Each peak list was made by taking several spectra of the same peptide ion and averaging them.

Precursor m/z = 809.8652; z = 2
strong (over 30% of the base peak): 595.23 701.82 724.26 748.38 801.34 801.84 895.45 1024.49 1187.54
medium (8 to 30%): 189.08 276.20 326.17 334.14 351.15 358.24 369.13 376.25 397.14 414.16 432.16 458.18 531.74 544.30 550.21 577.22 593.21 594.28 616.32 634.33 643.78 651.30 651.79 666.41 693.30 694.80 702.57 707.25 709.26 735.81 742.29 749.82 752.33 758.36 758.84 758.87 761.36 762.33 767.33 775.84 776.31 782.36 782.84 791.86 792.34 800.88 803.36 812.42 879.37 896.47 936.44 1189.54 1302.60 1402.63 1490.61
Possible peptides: {"DTTNYEFNEETKK": "99%"}
Calculated monoisotopic mass: 1617.7158 Da | Explained intensity: 59% | Cleavages seen: 9 of 12
Peaks accounted for:
y3 +TKK 376.25
y5 +EE 634.33
y6 +N 748.38
y7 +F 895.45
y8 +E 1024.49
y9 +Y 1187.54
y9++ 594.28
y10++ +N 651.30
y11 +T 1402.63
y11++ 701.82
y12++ +T 752.33
b4 432.16
b5 +Y 595.23
b6 +E 724.26
y3-H2O 358.24
y5-H2O 616.32
y11-NH3++ 693.30
b4-H2O 414.16
b5-H2O 577.22
b6-NH3 707.25
a2 189.08
precursor-H2O++ 800.88
precursor-NH3++ 801.34
precursor-NH3++ isotope 801.84

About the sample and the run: Derived from Zea mays. Fragmentation technique: CID.